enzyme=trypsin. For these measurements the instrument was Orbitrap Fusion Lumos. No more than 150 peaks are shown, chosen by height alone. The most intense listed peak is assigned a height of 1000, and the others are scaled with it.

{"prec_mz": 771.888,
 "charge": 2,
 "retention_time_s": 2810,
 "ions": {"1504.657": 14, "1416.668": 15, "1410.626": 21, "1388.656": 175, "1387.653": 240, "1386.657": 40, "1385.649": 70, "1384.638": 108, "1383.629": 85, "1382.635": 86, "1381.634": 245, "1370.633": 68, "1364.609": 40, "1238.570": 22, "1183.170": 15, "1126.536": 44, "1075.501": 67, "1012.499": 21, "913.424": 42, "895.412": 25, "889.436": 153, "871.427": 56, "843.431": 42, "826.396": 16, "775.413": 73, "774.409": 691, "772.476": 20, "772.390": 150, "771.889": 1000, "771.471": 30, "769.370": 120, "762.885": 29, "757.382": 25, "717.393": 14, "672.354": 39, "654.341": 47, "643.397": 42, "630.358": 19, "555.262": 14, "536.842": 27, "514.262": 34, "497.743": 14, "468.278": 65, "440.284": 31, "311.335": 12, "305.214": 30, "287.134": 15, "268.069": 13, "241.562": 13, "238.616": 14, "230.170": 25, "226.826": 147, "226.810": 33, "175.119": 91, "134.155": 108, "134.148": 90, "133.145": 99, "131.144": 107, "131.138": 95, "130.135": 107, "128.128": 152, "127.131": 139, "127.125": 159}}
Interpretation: [TMTpro]-YGEN[Deamidated]GSVNLER (confident, 99%)
Explained intensity: 69% | Bonds covered: 8 of 10 | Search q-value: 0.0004 | From protein: Uncharacterized protein (Bd3697, Q6MH60) | Organism: Bdellovibrio bacteriovorus
Fragment assignments:
- 175.119: y1
- 630.358: y5
- 717.393: y6
- 774.409: y7
- 889.436: y8
- 1075.501: y10
- 468.278: b1
- 654.341: b3
- 769.370: b4
- 826.396: b5
- 913.424: b6
- 1012.499: b7
- 1126.536: b8
- 287.134: y2-NH3
- 514.262: y4-NH3
- 757.382: y7-NH3
- 871.427: y8-H2O
- 895.412: b6-H2O
- 440.284: a1
- 762.885: prec-H2O++
- 771.889: prec++
- 305.214: whole tag
- 127.125: tag reporter
- 127.131: tag reporter
- 128.128: tag reporter
- 130.135: tag reporter
- 131.138: tag reporter
- 131.144: tag reporter
- 133.145: tag reporter
- 134.148: tag reporter
- 134.155: tag reporter
- 772.390: prec++ 13C
- 775.413: y7 13C